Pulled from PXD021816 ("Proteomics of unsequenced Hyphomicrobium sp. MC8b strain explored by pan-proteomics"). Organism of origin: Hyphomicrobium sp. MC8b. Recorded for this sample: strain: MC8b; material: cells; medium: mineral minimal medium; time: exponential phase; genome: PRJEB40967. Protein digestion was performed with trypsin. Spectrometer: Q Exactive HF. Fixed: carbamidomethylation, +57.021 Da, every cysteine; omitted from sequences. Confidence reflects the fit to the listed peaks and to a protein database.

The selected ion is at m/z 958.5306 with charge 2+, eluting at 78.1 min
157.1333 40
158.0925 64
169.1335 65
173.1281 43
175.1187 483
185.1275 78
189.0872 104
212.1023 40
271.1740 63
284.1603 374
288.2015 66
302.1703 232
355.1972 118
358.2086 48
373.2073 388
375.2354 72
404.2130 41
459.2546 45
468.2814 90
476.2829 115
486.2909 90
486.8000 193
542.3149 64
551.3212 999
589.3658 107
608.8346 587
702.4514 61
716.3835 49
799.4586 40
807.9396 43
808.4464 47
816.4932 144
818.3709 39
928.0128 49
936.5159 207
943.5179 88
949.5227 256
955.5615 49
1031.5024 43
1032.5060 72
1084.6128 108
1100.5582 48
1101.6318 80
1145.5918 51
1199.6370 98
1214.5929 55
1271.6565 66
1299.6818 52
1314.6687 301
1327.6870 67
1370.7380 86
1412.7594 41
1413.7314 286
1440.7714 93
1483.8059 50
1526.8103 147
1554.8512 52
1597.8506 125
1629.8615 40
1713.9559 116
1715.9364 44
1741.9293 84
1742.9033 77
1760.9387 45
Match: STIALVDDERNILTSLR
Confidence: 99%
Other candidates: none found
Formula: C81H142N24O29
Theoretical neutral mass: 1915.0375 Da
Error: +4.8 ppm
Cleavages seen: 14 of 16
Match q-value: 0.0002
Observed mass: 1915.047 Da
Order not shown by the fragments: S1-T2, V6-D7
Fragment assignments:
ion	m/z
int(IA-CO)	157.1333
y(1)-NH3	158.0925
y(1)	175.1187
int(IA)	185.1275
b(2)	189.0872
y(2)-NH3	271.1740
b(3)-H2O	284.1603
y(2)	288.2015
b(3)	302.1703
b(4)-H2O	355.1972
y(3)-NH3	358.2086
b(4)	373.2073
y(3)	375.2354
y(4)-NH3	459.2546
b(5)-H2O	468.2814
y(4)	476.2829
b(5)	486.2909
y(8)^2+	486.8000
y(9)-H2O^2+	542.3149
y(9)^2+	551.3212
y(5)	589.3658
y(10)^2+	608.8346
y(6)	702.4514
y(7)-NH3	799.4586
y(14)^2+	807.9396
y(14)^2+ iso1	808.4464
y(7)	816.4932
precursor-H2O^2+	949.5227
y(8)-NH3	955.5615
y(9)-NH3	1084.6128
b(10)	1100.5582
y(9)	1101.6318
y(10)-NH3	1199.6370
b(11)	1214.5929
a(12)	1299.6818
y(11)-NH3	1314.6687
b(12)	1327.6870
y(12)-H2O	1412.7594
y(12)-NH3	1413.7314
b(13)	1440.7714
y(13)-NH3	1526.8103
y(14)-NH3	1597.8506
b(16)	1741.9293